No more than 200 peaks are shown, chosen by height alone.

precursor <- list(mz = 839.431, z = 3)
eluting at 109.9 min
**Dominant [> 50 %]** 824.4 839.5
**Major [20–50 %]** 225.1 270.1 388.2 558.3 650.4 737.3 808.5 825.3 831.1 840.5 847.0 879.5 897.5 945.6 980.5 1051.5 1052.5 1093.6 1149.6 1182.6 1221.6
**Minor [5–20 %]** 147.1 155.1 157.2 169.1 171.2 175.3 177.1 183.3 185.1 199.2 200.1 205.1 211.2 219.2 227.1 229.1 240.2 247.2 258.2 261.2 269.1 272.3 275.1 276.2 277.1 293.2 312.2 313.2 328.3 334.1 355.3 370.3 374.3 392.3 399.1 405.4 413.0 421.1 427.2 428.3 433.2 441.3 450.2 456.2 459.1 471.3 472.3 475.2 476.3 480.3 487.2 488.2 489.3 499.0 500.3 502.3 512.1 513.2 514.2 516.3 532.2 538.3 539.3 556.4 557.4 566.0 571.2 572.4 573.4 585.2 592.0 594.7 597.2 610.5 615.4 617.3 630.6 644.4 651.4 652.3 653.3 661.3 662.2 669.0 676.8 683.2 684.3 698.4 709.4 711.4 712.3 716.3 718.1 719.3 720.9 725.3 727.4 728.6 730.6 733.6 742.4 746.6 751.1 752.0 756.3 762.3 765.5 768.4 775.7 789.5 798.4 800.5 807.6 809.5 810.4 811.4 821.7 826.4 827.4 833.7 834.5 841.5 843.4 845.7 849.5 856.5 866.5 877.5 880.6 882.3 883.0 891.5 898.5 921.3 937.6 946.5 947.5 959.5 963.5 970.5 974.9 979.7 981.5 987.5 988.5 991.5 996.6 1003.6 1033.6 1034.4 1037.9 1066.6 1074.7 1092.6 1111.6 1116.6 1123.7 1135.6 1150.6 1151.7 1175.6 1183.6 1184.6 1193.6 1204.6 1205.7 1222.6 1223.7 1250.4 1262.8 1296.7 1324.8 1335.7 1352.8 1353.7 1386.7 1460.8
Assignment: (+26.02)-KGSELWLGVDALGLNIYEQNDR
Confidence in the match: 0.45
Observed mass: 2515.271 Da
Labelled peaks: 175.3 = y1+ | 532.2 = y4+ | 661.3 = y5+ | 824.4 = y6+ | 937.6 = y7+ | 1051.5 = y8+ | 1221.6 = y10+ | 155.1 = b1+ | 428.3 = b4+ | 727.4 = b6+ | 897.5 = b8+ | 996.6 = b9+ | 1111.6 = b10+ | 1182.6 = b11+ | 592.0 = b11++ | 1352.8 = b13+ | 676.8 = b13++ | 733.6 = b14++ | 847.0 = b16++ | 709.4 = b6-H2O+ | 879.5 = b8-H2O+ | 1093.6 = b10-H2O+ | 825.3 = y6+ M+1 | 880.6 = b8-H2O+ M+1 | 898.5 = b8+ M+1 | 1052.5 = y8+ M+1 | 1183.6 = b11+ M+1 | 1222.6 = y10+ M+1 | 1353.7 = b13+ M+1

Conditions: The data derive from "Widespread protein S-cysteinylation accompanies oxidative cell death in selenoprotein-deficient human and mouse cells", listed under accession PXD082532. Species listed for the study: Homo sapiens and Mus musculus. Enzyme: trypsin. Run on Orbitrap Fusion Lumos, fragmented with HCD. The fragment scans are low resolution (about ±0.5 m/z).